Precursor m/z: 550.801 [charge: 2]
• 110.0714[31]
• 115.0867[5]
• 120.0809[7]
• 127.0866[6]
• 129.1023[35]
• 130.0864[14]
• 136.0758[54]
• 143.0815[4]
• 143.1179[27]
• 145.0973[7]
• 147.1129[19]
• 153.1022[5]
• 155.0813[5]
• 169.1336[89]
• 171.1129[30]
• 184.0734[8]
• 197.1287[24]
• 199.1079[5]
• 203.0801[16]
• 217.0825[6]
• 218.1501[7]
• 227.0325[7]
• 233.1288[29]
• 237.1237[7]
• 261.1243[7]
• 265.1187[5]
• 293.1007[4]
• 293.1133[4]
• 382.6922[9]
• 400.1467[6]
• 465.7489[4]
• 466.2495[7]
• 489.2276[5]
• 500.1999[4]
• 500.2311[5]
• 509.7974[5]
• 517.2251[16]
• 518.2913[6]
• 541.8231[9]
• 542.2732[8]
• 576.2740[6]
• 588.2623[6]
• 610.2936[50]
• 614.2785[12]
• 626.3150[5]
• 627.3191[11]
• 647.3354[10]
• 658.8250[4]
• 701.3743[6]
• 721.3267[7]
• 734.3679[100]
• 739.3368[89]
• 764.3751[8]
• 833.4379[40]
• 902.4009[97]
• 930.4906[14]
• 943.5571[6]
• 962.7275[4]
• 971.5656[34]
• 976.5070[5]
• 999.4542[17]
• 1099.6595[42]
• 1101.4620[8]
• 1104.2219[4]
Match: AVPVSESNVAK - 99%
Modified residues: none
Molecular formula: C47H81N13O17
Theoretical neutral mass: 1099.5873 Da
Intensity explained: 28%
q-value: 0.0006
Protein: Protein FAM78A (FAM78A, Q5JUQ0)
Taxon: Homo sapiens
Observed mass: 1099.587 Da
Order not shown by the fragments: A1-V2, S7-V9
Fragment matches: 129.1023 -> y1-H2O+, 130.0864 -> y1-NH3+, 143.1179 -> a2+, 147.1129 -> y1+, 153.1022 -> b2-H2O+, 171.1129 -> b2+, 218.1501 -> y2+, 465.7489 -> y9++, 518.2913 -> y5+, 614.2785 -> int. PVSESN, 647.3354 -> y6+, 734.3679 -> y7+, 833.4379 -> y8+, 930.4906 -> y9+

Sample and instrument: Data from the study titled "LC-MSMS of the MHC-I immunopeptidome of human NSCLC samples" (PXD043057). The sample was prepared from Homo sapiens. Experimental condition: material: lung tumor tissue; clinical group: non-small cell lung carcinoma; extract: MHC class I immunoprecipitation (W6/32), eluted peptides. Was there a digestion step? No, the peptides were measured without protease treatment. Instrument | orbitrap.